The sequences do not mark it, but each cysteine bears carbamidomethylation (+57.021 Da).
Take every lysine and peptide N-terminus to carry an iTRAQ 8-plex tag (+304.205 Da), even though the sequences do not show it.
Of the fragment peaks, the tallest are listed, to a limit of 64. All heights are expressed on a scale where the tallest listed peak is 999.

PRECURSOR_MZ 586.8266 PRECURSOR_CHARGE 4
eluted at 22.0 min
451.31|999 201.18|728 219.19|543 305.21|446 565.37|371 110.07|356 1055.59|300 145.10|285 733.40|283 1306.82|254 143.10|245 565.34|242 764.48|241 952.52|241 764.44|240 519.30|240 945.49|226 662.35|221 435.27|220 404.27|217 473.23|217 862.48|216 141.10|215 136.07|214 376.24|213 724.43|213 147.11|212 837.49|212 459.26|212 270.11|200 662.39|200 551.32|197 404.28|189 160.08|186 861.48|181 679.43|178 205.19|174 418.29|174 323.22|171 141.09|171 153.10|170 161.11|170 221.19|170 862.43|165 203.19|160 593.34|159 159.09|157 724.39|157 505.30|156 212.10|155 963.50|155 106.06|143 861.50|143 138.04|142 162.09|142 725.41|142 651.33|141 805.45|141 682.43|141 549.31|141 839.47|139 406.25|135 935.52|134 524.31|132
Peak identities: y1 at 451.31; y4 at 764.44; y5 at 861.50; y7 at 1055.59; b1 at 404.28; b4 at 733.40; b6 at 963.50; y7-H2O²⁺ at 519.30; b6-H2O at 945.49
Ranked matches:
1) VEEAETVNIPPPPTDK, probability 90%
Molecular formula: C90[13C]14H170N24[15N]2O34 | Calculated monoisotopic mass: 2343.2783 Da | Precursor error: -0.4 ppm | Intensity explained: 19% | Bond coverage: 7 of 15 | Neutral mass: 2343.277 Da

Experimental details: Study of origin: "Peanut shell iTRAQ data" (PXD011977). The material is from Arachis hypogaea. Conditions of this sample: run type: fraction series; material: shell; extract: high-pH reversed-phase peptide fraction; itraq channels: mixed treatment conditions. Peptides were produced with trypsin as the protease. Instrument | TripleTOF 5600.